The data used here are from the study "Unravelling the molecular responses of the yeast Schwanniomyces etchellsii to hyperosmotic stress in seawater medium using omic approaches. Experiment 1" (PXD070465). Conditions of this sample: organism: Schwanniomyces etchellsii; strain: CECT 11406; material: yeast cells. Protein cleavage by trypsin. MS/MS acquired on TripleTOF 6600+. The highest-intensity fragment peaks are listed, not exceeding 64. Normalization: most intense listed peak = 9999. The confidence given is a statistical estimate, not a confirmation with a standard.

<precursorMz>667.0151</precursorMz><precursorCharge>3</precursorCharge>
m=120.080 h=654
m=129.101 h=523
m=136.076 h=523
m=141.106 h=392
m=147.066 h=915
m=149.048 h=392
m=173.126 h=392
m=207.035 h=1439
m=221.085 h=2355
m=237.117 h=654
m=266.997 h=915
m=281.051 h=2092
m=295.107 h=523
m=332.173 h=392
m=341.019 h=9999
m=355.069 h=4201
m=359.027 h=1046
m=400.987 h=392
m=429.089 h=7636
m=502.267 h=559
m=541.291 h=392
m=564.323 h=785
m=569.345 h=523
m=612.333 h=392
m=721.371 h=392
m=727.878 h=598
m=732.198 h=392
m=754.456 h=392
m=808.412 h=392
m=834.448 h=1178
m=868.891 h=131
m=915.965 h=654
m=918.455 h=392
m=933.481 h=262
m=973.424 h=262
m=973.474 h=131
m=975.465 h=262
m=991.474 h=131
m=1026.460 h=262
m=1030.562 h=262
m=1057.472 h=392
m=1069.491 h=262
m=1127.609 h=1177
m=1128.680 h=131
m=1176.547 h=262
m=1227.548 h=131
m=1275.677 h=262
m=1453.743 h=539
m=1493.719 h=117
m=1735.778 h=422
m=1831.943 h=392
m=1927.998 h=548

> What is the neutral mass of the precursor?
Using (m/z − 1.00728) × 3, the mass is 1998.023 Da.

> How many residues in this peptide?
A total of 17 residues.

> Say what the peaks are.
120.08 -> imm. F | 136.08 -> imm. Y | 564.32 -> y10(2+) | 569.35 -> y5 | 754.46 -> y7 | 834.45 -> y14(2+) | 915.97 -> y15(2+) | 1030.56 -> y9 | 1127.61 -> y10 | 1227.55 -> b10-H2O | 1453.74 -> y12 | 1928.00 -> y16

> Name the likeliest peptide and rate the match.
APYTIYYPFEKGPISPR (0.99)

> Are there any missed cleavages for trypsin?
The number of missed sites is 1: after K11.